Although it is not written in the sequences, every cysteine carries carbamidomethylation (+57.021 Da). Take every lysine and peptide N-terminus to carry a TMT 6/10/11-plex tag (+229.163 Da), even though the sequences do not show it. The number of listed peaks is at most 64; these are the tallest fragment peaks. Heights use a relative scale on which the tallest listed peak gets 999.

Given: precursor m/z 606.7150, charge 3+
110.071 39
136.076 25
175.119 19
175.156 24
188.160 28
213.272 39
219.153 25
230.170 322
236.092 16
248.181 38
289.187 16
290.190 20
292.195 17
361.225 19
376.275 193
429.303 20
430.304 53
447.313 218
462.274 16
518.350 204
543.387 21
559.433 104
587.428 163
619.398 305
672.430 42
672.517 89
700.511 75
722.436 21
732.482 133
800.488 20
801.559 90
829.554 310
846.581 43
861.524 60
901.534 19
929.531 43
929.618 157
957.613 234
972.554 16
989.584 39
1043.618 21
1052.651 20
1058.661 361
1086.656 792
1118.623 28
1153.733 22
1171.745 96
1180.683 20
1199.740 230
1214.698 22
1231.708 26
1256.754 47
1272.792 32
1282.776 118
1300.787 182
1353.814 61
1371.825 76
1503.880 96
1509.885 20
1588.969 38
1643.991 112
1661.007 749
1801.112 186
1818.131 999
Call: KIEQELTAAK 0.99
Mods: only the fixed ones; Formula: C73[13C]12H147N16[15N]3O23; Intensity explained: 75%; Source protein: Charged multivesicular body protein 4b (CHMP4B, Q9H444); Location: 46-55; Observed mass: 1817.123 Da
Labelled peaks:
376.275	y1
447.313	y2
518.350	y3
619.398	y4
732.482	y5
861.524	y6
989.584	y7
1118.623	y8
1231.708	y9
587.428	b1
700.511	b2
829.554	b3
957.613	b4
1086.656	b5
1199.740	b6
1300.787	b7
1371.825	b8
429.303	y2-H2O
972.554	y7-NH3
1282.776	b7-H2O
1353.814	b8-H2O
559.433	a1
672.517	a2
801.559	a3
929.618	a4
1058.661	a5
1171.745	a6
1272.792	a7
1818.131	prec
230.170	intact tag

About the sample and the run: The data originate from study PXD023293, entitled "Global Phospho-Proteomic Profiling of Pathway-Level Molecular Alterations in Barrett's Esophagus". Organism(s): Homo sapiens. Experimental condition: material: esophageal biopsy; multiplexed: Barrett's esophagus, paired adjacent normal and non-Barrett's control biopsies. Proteins were proteolysed with trypsin. For these measurements the instrument was Q Exactive HF-X. These are deconvoluted peaks, so an ion of higher charge, the precursor included, can appear at its 1+ m/z.